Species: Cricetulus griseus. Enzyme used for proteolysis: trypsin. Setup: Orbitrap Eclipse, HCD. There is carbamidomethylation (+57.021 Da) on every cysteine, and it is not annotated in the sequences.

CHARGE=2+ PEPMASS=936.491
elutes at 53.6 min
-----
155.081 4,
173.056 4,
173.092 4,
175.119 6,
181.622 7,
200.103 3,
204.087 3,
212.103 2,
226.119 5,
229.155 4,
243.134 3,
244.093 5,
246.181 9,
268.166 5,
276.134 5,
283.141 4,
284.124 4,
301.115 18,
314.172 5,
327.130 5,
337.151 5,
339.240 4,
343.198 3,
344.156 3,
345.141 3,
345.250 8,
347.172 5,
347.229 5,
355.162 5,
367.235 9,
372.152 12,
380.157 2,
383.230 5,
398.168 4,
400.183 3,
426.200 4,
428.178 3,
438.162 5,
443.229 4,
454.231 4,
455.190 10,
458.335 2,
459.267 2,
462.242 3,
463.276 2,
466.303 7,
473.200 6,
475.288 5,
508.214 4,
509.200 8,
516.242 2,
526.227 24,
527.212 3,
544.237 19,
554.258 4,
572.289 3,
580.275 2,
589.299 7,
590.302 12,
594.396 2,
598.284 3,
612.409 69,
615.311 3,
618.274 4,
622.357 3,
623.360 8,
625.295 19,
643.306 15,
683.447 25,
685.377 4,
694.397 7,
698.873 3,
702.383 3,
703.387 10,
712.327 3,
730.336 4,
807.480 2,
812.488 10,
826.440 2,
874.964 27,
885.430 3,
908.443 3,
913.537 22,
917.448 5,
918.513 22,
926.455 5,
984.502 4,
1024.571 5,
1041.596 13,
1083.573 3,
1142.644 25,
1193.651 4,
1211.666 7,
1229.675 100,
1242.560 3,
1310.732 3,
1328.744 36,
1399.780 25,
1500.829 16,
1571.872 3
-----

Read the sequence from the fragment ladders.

The 2+ precursor at m/z 936.491 corresponds to a neutral mass of 1870.967 Da.

Beginning at water plus a proton (19.018), read the y ions from the C-terminus:
y2 246.181: +227.163 = maybe K + V; order not shown
y3 345.250: +99.069 = V
y4 458.335: +113.085 = L/I
y6 612.409: +154.074 = maybe G + P; order not shown
y7 683.447: +71.038 = A
y8 812.488: +129.041 = E
y9 913.537: +101.049 = T
y10 1041.596: +128.059 = Q
y11 1142.644: +101.048 = T
y12 1229.675: +87.031 = S
y13 1328.744: +99.069 = V
y14 1399.780: +71.036 = A
y15 1500.829: +101.049 = T
y16 1571.872: +71.043 = A
Between the last y ion and the whole peptide (MH+): 300.10 = maybe H + Y, or N + W; order not shown

b ions, from the N-terminus, starting at a proton (1.007):
b2 173.056: +172.049 = maybe D + G; order not shown
b3 301.115: +128.059 = Q
b4 372.152: +71.037 = A
b5 473.200: +101.048 = T
b6 544.237: +71.037 = A
b7 643.306: +99.069 = V
b8 730.336: +87.030 = S

So far the sequence reads [gap 172.049]QATAVSTQTEA[gap 154.074]LV[gap 227.163], with masses in place of the unread parts. Mass does not tell L from I, so L stands for either.

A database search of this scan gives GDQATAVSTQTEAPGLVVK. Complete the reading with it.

172.049 = GD (calculated 172.048)
154.074 = PG (calculated 154.074)
227.163 = VK (calculated 227.163)
Total: 1870.964 Da calculated, 1870.967 Da from the precursor.

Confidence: very high
Peak assignments:
  1229.675 y12
  612.409 y6
  1328.744 y13
  1142.644 y11
  683.447 y7
  1399.780 y14
  526.227 b6-H2O
  913.537 y9
  544.237 b6
  625.295 b7-H2O
  301.115 b3
  1500.829 y15
  643.306 b7
  1041.596 y10
  372.152 b4
  455.190 b5-H2O
  812.488 y8
  246.181 y2
  367.235 int. PGLV
  345.250 y3
  466.303 int. PGLVV
  1211.666 y12-H2O
  473.200 b5
  355.162 int. EAPG
  244.093 int. DQ
  268.166 int. PGL
  1024.571 y10-NH3
  226.119 int. APG
  173.092 int. AT
  229.155 y2-NH3
  173.056 b2
  730.336 b8
  155.081 int. PG
  1310.732 y13-H2O
  200.103 int. QA
  1571.872 y16
  344.156 a4
  527.212 b6-NH3
  343.198 int. ATAV
  712.327 b8-H2O
  1242.560 b13-H2O
  615.311 a7
  458.335 y4
  516.242 a6